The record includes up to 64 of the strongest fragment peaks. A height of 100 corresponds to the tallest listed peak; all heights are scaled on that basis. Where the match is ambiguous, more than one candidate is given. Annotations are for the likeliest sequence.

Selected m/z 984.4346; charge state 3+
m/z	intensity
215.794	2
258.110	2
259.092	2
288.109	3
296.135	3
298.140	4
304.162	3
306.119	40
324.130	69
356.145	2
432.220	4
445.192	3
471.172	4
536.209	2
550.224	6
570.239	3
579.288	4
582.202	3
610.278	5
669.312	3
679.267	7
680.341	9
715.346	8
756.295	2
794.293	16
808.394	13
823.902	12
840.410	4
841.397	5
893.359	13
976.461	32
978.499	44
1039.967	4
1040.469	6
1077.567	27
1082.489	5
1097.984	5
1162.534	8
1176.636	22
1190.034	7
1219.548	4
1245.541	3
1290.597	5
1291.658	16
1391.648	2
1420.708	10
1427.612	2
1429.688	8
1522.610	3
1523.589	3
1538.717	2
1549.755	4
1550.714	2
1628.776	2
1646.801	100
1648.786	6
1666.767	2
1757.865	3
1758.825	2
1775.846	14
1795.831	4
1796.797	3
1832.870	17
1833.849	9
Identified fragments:
| m/z | ion |
|---|---|
| 1082.489 | y8 |
| 1219.548 | y9 +H |
| 610.278 | y9++ |
| 1429.688 | y11 +PI |
| 715.346 | y11++ |
| 841.397 | y13++ +HD |
| 1796.797 | y14 +D |
| 1039.967 | y17++ +NPA |
| 1190.034 | y20++ +GQD |
| 445.192 | b4 |
| 1522.610 | b14 |
| 1245.541 | y21-NH3++ |
| 298.140 | b3-H2O |
| 1040.469 | y17++ isotope |
Peptide candidates:
1) VSEEQGQDNPADHDPIHDQSWYLDR	probable
PTMs: none
Chemical formula: C125H179N37O47
Share of listed intensity explained: 11%
Cleavages seen: 8 of 24
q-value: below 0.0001
Source protein: Lysine-specific demethylase 3A (Kdm3a, Q6PCM1)
Location: 1194-1218
Precursor neutral mass: 2950.282 Da
Order taken from the database: V1-E4, G6-D8, N9-A11, H13-D14, P15-I16, D18-R25

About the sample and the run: The sample was taken from Mus musculus. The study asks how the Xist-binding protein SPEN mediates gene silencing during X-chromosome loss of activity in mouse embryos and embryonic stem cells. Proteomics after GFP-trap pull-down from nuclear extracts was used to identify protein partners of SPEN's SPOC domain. Sample conditions: material: nuclear extract; extract: GFP-trap immunoprecipitate. The peptides result from digestion with trypsin. The measurements used Q Exactive HF-X as the mass spectrometer and HCD for fragmentation.